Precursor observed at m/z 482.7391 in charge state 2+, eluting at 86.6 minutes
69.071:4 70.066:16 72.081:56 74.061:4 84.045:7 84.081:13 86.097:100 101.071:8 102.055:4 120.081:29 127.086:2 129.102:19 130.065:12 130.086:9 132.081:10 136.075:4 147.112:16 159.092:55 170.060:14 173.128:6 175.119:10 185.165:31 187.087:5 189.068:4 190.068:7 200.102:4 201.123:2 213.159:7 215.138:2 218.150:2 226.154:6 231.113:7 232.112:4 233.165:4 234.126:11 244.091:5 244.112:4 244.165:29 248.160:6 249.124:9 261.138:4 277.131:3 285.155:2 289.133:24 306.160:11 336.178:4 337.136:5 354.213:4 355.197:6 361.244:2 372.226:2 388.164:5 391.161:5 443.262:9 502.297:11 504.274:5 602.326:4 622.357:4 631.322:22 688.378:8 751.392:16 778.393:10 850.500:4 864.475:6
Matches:
1) WFGMAQPK	very high, 99%
PTMs: none
Theoretical neutral mass: 963.4637 Da
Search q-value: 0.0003
Protein: SURP and G-patch domain-containing protein 1 (Sugp1, Q8CH02)
Protein's organism: Mus musculus
Residues the ladder does not order: G3-M4
Peak annotations:
| m/z | ion |
|---|---|
| 70.066 | Imm-P |
| 84.045 | Imm-Q-NH3 |
| 84.081 | Imm-K-NH3 |
| 101.071 | Imm-Q |
| 120.081 | Imm-F |
| 129.102 | y1-H2O |
| 130.086 | y1-NH3 |
| 147.112 | y1 |
| 159.092 | Imm-W |
| 226.154 | y2-H2O |
| 244.165 | y2 |
| 306.160 | a2 |
| 354.213 | y3-H2O |
| 355.197 | y3-NH3 |
| 372.226 | y3 |
| 388.164 | internal-GMAQ |
| 443.262 | y4 |
| 631.322 | y6 |
| 778.393 | y7 |

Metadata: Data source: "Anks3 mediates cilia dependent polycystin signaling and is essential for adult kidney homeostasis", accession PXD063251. The sample analysed here came from Mus musculus. enzyme=trypsin. Acquired on Q Exactive Plus.